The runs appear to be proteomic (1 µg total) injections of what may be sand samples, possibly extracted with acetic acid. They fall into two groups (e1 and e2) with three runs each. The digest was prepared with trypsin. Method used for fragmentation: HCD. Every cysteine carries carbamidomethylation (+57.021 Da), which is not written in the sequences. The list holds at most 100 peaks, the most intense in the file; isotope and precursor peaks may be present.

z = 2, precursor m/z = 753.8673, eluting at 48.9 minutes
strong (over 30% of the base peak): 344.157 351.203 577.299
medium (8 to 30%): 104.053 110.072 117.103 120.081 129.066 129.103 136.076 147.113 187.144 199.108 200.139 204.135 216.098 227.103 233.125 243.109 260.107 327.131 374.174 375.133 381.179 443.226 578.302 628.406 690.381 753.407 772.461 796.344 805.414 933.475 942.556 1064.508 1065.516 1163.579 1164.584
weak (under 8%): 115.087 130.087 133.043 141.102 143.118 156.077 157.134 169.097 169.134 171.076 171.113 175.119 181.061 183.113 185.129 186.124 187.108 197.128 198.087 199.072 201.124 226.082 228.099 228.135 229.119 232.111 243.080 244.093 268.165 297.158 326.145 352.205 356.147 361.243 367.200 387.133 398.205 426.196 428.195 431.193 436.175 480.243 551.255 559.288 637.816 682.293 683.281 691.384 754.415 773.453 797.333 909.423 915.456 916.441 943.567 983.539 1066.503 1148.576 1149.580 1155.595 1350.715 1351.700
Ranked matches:
1. TNQVMQDIPEFGK - secure, 99%
Mods: none; Elemental formula: C65H103N17O22S; Mass error: +1.1 ppm; Backbone bonds with an ion: 11 of 12; Observed mass: 1505.720 Da; Stretches of unproven order: T1-N2
Fragment ions:
| m/z | ion |
|---|---|
| 577.299 | y5 |
| 344.157 | b3 |
| 351.203 | y3 |
| 578.302 | y5 isotope |
| 216.098 | b2 |
| 204.135 | y2 |
| 260.107 | int MQ |
| 227.103 | int PE |
| 1064.508 | y9 |
| 147.113 | y1 |
| 129.103 | y1-18 |
| 443.226 | b4 |
| 1163.579 | y10 |
| 690.381 | y6 |
| 120.081 | imm. F |
| 375.133 | int MQD |
| 1065.516 | y9 isotope |
| 104.053 | imm. M |
| 805.414 | y7 |
| 933.475 | y8 |
| 327.131 | b3-17 |
| 374.174 | int PEF |
| 199.108 | int PE-28 |
| 200.139 | int QV-28 |
| 1164.584 | y10 isotope |
| 243.109 | int NQ |
| 426.196 | b4-17 |
| 559.288 | y5-18 |
| 130.087 | y1-17 |
| 199.072 | b2-17 |
| 228.135 | int QV |
| 229.119 | int DI |
| 232.111 | int MQ-28 |
| 916.441 | y8-17 |
| 186.124 | y2-18 |
| 201.124 | int DI-28 |
| 244.093 | int QD |
| 187.108 | y2-17 |
| 691.384 | y6 isotope |
| 198.087 | b2-18 |
| 352.205 | y3 isotope |
| 915.456 | y8-18 |
| 480.243 | y4 |
| 326.145 | b3-18 |
| 431.193 | int PEFG |
Likely co-fragmented peptide: HGGLGEMNIPVLADTNHQISR, charge 3, m/z 753.72; its peaks: y1 175.119, b6 551.255, b8 796.344, b9 909.423, y12 1350.715